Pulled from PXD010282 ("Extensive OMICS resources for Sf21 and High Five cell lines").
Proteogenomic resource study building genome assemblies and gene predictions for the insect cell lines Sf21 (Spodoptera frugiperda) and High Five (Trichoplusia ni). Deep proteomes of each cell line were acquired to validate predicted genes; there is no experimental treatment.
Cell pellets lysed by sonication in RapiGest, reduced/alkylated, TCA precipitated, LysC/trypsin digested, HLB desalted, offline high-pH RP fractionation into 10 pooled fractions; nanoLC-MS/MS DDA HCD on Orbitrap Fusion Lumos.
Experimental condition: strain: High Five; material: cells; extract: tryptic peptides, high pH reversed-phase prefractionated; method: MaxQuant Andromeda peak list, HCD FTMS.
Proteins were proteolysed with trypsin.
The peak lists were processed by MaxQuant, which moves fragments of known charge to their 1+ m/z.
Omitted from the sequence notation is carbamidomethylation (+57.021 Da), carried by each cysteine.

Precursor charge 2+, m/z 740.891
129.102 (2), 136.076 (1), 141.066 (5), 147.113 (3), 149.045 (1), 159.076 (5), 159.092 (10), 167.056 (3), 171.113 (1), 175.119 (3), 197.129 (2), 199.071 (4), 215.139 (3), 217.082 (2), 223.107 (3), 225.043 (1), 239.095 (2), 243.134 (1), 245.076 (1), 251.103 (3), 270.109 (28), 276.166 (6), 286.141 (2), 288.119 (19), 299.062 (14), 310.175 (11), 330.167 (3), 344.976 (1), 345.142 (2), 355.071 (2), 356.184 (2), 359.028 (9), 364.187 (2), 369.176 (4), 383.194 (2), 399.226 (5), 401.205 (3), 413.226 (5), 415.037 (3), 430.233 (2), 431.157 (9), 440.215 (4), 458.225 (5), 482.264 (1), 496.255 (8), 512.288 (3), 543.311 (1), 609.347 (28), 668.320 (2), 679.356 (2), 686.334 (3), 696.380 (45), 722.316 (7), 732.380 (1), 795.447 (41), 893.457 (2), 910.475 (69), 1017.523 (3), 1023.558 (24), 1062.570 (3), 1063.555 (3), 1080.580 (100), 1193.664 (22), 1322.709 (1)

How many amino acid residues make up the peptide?
14 residues long.

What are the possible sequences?
ASELGLDVSPVHTR (99%)

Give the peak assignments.
b2-H2O	141.066
b2	159.076
internal LG	171.113
y1	175.119
internal PV	197.129
internal SE-H2O	199.071
internal EL-CO	215.139
internal SE	217.082
internal EL	243.134
b3-H2O	270.109
y2	276.166
internal GLD	286.141
b3	288.119
internal SEL	330.167
b4-H2O	383.194
internal LGLD	399.226
b4	401.205
y3	413.226
a5	430.233
b5-H2O	440.215
b5	458.225
y5	609.347
b7-H2O	668.320
y6-NH3	679.356
b7	686.334
y6	696.380
parent-NH3++	732.380
y7	795.447
y8	910.475
y9	1023.558
y10-H2O	1062.570
y10-NH3	1063.555
y10	1080.580
y11	1193.664
y12	1322.709

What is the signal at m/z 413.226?
m/z 413.226 represents y3, namely the last 3 residues (HTR), charge 1+.

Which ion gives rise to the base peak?
m/z 1080.580 corresponds to y10, i.e. the last 10 residues (GLDVSPVHTR), charge 1+.

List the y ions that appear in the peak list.
y1, y2, y3, y5, y6, y7, y8, y9, y10, y11 and y12.